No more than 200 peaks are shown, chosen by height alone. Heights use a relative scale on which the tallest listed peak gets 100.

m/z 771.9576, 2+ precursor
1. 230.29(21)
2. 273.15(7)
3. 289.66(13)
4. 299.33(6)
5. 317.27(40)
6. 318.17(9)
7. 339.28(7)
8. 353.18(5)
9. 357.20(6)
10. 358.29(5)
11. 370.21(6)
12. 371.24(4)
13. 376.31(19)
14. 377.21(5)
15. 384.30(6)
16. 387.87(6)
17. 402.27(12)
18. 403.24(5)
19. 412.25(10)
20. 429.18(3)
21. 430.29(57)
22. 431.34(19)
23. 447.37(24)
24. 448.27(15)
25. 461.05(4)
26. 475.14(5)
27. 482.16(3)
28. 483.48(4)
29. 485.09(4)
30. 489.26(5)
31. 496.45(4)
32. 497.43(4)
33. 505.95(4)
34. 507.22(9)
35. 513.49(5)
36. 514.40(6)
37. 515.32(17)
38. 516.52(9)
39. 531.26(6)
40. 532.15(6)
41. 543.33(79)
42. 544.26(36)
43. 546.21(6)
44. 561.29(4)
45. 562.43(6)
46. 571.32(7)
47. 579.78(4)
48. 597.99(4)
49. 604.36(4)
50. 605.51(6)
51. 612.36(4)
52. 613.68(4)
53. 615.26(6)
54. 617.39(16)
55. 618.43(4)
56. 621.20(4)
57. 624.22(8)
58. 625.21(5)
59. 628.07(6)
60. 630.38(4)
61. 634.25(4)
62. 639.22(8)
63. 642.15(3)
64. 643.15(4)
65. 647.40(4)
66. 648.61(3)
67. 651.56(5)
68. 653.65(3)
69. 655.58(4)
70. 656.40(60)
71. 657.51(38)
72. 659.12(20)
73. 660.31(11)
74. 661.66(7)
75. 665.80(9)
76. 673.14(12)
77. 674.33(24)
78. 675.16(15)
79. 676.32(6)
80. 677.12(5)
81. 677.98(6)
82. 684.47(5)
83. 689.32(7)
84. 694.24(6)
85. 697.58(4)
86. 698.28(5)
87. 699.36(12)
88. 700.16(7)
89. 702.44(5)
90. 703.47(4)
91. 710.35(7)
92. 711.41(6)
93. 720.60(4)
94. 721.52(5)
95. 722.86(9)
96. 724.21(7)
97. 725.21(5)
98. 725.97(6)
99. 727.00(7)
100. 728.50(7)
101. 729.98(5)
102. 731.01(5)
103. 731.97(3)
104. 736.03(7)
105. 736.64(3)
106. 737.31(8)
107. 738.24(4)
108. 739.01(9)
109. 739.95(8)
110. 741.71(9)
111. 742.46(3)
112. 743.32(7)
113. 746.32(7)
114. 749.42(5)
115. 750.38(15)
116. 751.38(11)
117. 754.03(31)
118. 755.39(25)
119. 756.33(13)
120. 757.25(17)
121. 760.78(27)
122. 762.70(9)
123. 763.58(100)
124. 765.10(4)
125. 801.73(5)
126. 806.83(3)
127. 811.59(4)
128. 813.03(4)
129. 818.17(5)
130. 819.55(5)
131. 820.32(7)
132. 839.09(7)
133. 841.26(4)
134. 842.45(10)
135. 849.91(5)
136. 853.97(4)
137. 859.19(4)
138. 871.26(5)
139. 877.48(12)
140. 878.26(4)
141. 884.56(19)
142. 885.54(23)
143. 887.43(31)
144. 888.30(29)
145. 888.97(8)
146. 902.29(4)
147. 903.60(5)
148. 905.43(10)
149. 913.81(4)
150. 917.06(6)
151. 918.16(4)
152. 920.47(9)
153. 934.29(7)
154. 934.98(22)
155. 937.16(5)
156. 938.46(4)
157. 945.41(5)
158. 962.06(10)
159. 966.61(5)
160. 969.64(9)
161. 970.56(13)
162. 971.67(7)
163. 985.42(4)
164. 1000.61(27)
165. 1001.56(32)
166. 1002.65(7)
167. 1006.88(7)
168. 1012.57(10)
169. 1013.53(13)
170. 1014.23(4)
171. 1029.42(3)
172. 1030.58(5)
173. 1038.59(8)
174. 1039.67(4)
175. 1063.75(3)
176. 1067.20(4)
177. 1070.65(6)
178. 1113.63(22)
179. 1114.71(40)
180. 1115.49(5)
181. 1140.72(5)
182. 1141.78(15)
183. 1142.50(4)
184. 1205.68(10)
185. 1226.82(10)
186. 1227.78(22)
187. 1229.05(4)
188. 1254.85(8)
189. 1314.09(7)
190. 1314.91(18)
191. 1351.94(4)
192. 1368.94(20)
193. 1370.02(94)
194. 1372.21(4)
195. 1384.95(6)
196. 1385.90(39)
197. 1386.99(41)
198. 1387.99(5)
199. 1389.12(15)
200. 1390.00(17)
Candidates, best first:
- [+229.1629]-SLLLDLQQLDR | confident
Calculated monoisotopic mass: 1541.8980 Da; Mass error: +1.7 ppm; Share of listed intensity explained: 24%; Cleavages seen: 8 of 10; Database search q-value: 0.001; Protein match: Neuroblastoma-amplified sequence (PAPYR_3688, A0ABQ8UM75); Taxon: Paratrimastix pyriformis; Neutral mass: 1541.901 Da
Matched peaks:
m/z 403.24: y(3)
m/z 531.26: y(4)
m/z 887.43: y(7)
m/z 1000.61: y(8)
m/z 1113.63: y(9)
m/z 1226.82: y(10)
m/z 317.27: b(1)
m/z 430.29: b(2)
m/z 543.33: b(3)
m/z 656.40: b(4)
m/z 884.56: b(6)
m/z 1012.57: b(7)
m/z 1140.72: b(8)
m/z 1368.94: b(10)
m/z 273.15: y(2)-NH3
m/z 755.39: y(6)-NH3
m/z 412.25: b(2)-H2O
m/z 402.27: a(2)
m/z 515.32: a(3)
m/z 431.34: b(2) 13C
m/z 544.26: b(3) 13C
m/z 756.33: y(6)-NH3 13C

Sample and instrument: The sample under study is from Paratrimastix pyriformis. Sample conditions: material: cells; tmt channels: differential centrifugation subcellular fractions (LOPIT). Enzyme used for proteolysis: trypsin. Spectra were recorded on Orbitrap Fusion using CID fragmentation. Fragment m/z values are accurate only to about 0.5.